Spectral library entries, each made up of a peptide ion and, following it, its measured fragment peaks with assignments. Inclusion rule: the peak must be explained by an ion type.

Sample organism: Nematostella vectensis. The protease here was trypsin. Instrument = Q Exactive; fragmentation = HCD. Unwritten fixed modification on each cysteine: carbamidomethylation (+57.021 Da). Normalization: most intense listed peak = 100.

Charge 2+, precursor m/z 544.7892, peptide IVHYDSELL
84.045 | 3 (imm E-H2O); 86.097 | 100 (imm L/I); 102.056 | 5 (imm E)
110.072 | 7 (imm H); 132.102 | 22 (y1); 136.076 | 12 (imm Y)
185.165 | 13 (a2); 213.160 | 10 (b2); 227.176 | 1 (y2-H2O)
245.187 | 6 (y2); 350.220 | 11 (b3); 513.280 | 2 (b4)
628.307 | 4 (b5); 697.332 | 2 (b6-H2O); 715.337 | 3 (b6)
816.387 | 4 (a7); 826.376 | 8 (b7-H2O); 844.384 | 14 (b7)
957.462 | 3 (b8)
Assignment confidence: very strong

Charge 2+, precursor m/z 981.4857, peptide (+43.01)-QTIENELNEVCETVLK
144.077 | 12 (a1); 147.113 | 31 (y1); 172.072 | 62 (b1)
187.144 | 28 (internal TI-CO); 215.140 | 30 (internal TI); 244.093 | 28 (internal EN)
255.109 | 100 (b2-H2O); 256.092 | 9 (b2-NH3); 260.198 | 31 (y2)
273.119 | 87 (b2); 343.163 | 10 (internal NEV); 357.177 | 11 (internal IEN)
359.268 | 12 (y3); 368.195 | 64 (b3-H2O); 386.206 | 31 (b3)
460.312 | 23 (y4); 497.240 | 10 (b4-H2O); 515.247 | 11 (b4)
589.356 | 14 (y5); 741.311 | 13 (b6-NH3); 749.391 | 65 (y6)
758.343 | 48 (b6); 848.456 | 24 (y7); 977.507 | 31 (y8)
1091.537 | 60 (y9); 1114.500 | 11 (b9); 1204.636 | 53 (y10)
1333.667 | 31 (y11); 1430.700 | 10 (y12-NH3); 1447.707 | 67 (y12)
1790.892 | 21 (y15)
Assignment confidence: strong

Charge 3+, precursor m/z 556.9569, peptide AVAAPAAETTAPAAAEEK
129.103 | 47 (y1-H2O); 130.087 | 18 (y1-NH3); 141.103 | 29 (internal AP-CO)
143.118 | 99 (a2); 147.114 | 25 (y1); 169.098 | 50 (internal AP)
171.113 | 63 (b2); 173.093 | 17 (internal TA); 201.088 | 13 (internal AE)
240.135 | 37 (internal AAP); 242.150 | 48 (b3); 258.146 | 11 (y2-H2O)
270.146 | 9 (internal TAP); 276.157 | 12 (y2); 285.193 | 5 (a4)
311.175 | 17 (internal AAPA); 313.189 | 17 (b4); 341.183 | 5 (internal TAPA)
358.186 | 26 (y7++); 369.178 | 29 (internal PAAE); 387.187 | 5 (y3-H2O)
440.215 | 14 (internal PAAAE); 470.229 | 5 (internal PAAET); 476.234 | 6 (y4)
547.275 | 17 (y5); 552.313 | 5 (b7); 569.260 | 10 (internal PAAAEE)
670.321 | 11 (y14-NH3++); 715.364 | 100 (y7); 786.396 | 18 (y8)
887.448 | 14 (y9); 988.499 | 6 (y10); 1188.586 | 9 (y12)
Assignment confidence: very strong

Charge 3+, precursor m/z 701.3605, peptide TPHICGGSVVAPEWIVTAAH
156.077 | 87 (y1); 159.092 | 38 (imm W); 159.113 | 14 (internal SV-CO)
169.098 | 10 (internal AP); 187.109 | 11 (internal SV); 199.108 | 51 (b2)
251.151 | 11 (internal HI); 298.151 | 25 (y3); 399.199 | 65 (y4)
413.183 | 50 (internal PEW); 446.211 | 23 (b9-H2O++); 449.253 | 12 (b4)
455.219 | 12 (b9++); 498.270 | 74 (y5); 504.755 | 12 (b10++)
512.269 | 78 (y9++); 526.267 | 28 (internal PEWI); 547.788 | 14 (y10++)
611.356 | 40 (y6); 625.337 | 18 (internal PEWIV); 726.384 | 10 (internal PEWIVT)
792.351 | 27 (b8-H2O); 797.432 | 64 (y7); 810.363 | 50 (b8)
881.431 | 22 (a9); 891.415 | 52 (b9-H2O); 909.427 | 100 (b9)
926.479 | 21 (y8); 1008.495 | 50 (b10); 1023.532 | 87 (y9)
1079.535 | 56 (b11); 1094.570 | 15 (y10); 1305.636 | 11 (b13)
Assignment confidence: very strong